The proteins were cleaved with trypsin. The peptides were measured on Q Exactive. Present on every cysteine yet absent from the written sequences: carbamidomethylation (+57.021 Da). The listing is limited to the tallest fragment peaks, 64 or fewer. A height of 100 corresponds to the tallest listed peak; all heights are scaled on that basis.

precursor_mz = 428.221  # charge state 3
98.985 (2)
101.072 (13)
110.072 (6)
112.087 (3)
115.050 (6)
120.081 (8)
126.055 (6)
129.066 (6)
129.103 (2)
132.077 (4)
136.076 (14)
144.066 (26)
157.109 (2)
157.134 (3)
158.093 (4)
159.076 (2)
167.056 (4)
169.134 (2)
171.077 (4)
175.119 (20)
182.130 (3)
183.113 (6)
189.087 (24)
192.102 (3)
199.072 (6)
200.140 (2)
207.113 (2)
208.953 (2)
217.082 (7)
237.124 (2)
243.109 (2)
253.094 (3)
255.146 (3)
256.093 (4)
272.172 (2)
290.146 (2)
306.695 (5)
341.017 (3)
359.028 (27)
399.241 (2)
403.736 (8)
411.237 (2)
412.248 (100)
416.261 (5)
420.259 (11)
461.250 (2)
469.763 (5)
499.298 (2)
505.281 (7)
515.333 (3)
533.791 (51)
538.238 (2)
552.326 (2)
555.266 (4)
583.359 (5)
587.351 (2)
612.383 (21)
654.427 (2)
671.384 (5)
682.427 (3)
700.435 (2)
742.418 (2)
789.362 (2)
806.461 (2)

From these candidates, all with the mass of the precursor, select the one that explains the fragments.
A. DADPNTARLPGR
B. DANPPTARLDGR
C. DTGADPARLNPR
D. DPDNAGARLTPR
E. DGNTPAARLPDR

C, sequence DTGADPARLNPR. Totals of matched b and y ions: 1 for A, 1 for B, 8 for C, 2 for D and 2 for E.

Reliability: confident
Ions assigned: y1+ (175.12), y2+ (272.17), y4+ (499.30), y7++ (412.25), y8++ (469.76), y9++ (505.28), y10++ (533.79), b2+ (217.08), y1-H2O+ (157.11), y1-NH3+ (158.09), y2-NH3+ (255.15), y7-NH3+ (806.46), y7-NH3++ (403.74), y8-NH3++ (461.25), b2-H2O+ (199.07), b3-H2O+ (256.09), a2+ (189.09), int(GA-CO) (101.07), int(GA) (129.07), int(TG) (159.08), int(PARLN) (552.33), imm. R-NH3 (112.09)